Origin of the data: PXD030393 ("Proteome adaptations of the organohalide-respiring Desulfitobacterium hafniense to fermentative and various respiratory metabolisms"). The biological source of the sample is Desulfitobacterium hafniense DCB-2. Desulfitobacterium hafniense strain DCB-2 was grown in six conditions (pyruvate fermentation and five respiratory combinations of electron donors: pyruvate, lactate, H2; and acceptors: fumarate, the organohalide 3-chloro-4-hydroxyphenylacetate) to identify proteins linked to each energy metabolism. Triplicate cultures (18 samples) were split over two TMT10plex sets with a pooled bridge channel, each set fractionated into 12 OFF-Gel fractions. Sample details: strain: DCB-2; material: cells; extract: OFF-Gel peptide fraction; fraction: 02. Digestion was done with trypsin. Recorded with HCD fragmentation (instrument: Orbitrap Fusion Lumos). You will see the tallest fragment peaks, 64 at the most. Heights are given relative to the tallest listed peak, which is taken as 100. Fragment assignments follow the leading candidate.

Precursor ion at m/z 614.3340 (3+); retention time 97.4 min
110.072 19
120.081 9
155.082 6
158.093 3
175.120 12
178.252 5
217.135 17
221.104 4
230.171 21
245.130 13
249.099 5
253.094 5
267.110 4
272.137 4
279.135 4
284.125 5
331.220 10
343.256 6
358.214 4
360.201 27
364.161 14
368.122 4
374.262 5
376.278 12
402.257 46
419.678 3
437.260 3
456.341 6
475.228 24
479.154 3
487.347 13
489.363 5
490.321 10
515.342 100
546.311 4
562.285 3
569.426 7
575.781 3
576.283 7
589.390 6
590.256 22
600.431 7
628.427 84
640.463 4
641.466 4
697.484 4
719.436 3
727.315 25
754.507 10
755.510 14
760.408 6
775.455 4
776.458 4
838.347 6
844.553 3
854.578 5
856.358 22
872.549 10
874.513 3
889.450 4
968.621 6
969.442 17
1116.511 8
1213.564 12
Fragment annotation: 175.12: y1 | 360.20: y3 | 475.23: y4 | 590.26: y5 | 727.32: y6 | 364.16: y6^2+ | 856.36: y7 | 969.44: y8 | 1116.51: y9 | 1213.56: y10 | 331.22: b1 | 402.26: b2 | 515.34: b3 | 628.43: b4 | 872.55: b6 | 158.09: y1-17 | 272.14: y2-17 | 838.35: y7-18 | 419.68: y7-18^2+ | 374.26: a2 | 487.35: a3 | 600.43: a4 | 844.55: a6 | 217.14: internal-PF-28 | 245.13: internal-PF | 249.10: internal-EH-18 | 253.09: internal-HD | 267.11: internal-EH | 358.21: internal-IPF | 368.12: internal-HDD | 110.07: imm(H) | 120.08: imm(F) | 230.17: whole tag
Peptide: [TMT6plex]-TALIPFLEHDDANR (prob. 0.99)
Mods: a TMT 6/10/11-plex tag on the N-terminus
Backbone bonds with an ion: 12 of 13
Precursor neutral mass: 1839.980 Da
Specificity: one end was not made by the enzyme
Stretches of unproven order: A12-N13